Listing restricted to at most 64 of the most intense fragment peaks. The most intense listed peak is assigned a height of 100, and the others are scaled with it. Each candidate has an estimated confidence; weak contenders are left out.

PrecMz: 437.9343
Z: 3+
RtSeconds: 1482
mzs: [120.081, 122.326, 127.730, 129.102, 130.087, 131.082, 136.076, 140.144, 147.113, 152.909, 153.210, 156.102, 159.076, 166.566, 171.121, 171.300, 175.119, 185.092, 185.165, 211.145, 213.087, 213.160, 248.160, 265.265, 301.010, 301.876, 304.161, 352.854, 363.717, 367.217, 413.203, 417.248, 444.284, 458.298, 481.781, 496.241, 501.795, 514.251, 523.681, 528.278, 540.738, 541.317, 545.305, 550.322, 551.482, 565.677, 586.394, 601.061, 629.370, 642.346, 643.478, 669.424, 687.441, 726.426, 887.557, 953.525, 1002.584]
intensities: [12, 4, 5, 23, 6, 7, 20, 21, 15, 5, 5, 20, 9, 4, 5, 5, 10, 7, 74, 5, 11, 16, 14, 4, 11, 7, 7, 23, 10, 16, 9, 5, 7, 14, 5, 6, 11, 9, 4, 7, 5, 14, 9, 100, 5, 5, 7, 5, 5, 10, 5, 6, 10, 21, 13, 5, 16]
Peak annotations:
129.102 y1-18
130.087 y1-17
147.113 y1
185.092 internal PD-28
185.165 a2
211.145 internal IP
213.087 internal PD
213.160 b2
248.160 y2
367.217 y9^3
413.203 internal PDK[Lactyl]
444.284 y7^2
458.298 y4
501.795 y8^2
514.251 internal PDK[Lactyl]T
541.317 y9-18^2
550.322 y9^2
586.394 y5
642.346 internal PDK[Lactyl]TK
669.424 y6-18
687.441 y6
887.557 y7
1002.584 y8
Top candidate: VIPDK[Lactyl]TKPITK
Chance of being right: 90%
Could also be: none found
Modifications: lactylation on K5
Formula: C60H106N14O18
Monoisotopic mass: 1310.7810 Da
Precursor mass error: +0.1 ppm
Intensity explained: 59%
Protein match: Probable cytochrome P450 49a1 (LOC113207095, A0A9C6XTY3)
Observed mass: 1310.781 Da

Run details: The sample was sourced from Frankliniella sp. BIOUG14947-G11. Experimental condition: material: whole insect; extract: anti-lactyllysine immunoaffinity enrichment. Enzyme used for proteolysis: trypsin. Precursors were fragmented using HCD; instrument: Q Exactive HF.